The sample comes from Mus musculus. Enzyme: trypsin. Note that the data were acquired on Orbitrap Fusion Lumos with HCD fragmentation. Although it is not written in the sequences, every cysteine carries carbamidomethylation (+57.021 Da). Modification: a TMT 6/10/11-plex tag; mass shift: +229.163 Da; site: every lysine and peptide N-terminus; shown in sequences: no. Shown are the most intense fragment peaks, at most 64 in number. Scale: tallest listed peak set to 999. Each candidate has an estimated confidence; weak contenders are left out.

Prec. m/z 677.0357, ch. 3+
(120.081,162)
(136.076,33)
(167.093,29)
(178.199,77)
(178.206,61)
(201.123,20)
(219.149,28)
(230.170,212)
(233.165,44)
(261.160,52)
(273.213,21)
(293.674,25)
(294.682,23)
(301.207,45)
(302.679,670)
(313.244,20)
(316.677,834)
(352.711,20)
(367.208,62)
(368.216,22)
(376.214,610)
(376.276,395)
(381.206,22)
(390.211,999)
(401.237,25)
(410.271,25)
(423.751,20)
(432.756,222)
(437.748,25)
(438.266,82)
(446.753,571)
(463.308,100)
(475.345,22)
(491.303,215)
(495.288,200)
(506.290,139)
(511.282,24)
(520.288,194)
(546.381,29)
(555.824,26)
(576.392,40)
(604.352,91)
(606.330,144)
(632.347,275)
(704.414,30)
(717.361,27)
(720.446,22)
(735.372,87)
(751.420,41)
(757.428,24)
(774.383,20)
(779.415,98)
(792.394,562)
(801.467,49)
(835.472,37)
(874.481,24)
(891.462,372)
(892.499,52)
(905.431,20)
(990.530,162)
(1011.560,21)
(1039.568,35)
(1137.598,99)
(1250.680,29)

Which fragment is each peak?
376.276: y1, 491.303: y2, 606.330: y3, 735.372: y4, 792.394: y5, 891.462: y6, 990.530: y7, 1137.598: y8, 1250.680: y9, 301.207: b1, 438.266: b2, 495.288: b3, 632.347: b4, 316.677: b4^2, 779.415: b5, 390.211: b5^2, 892.499: b6, 446.753: b6^2, 1039.568: b7, 520.288: b7^2, 717.361: y4-18, 774.383: y5-18, 381.206: b5-18^2, 874.481: b6-18, 437.748: b6-18^2, 511.282: b7-18^2, 273.213: a1, 410.271: a2, 604.352: a4, 751.420: a5, 233.165: int FL-28, 261.160: int FL, 120.081: imm(F), 230.170: whole tag

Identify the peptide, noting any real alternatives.
AHGHFLFVVGEDDK, probability 99%

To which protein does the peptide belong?
Bile acid-CoA:amino acid N-acyltransferase (Baat, Q91X34), residues 316 to 329.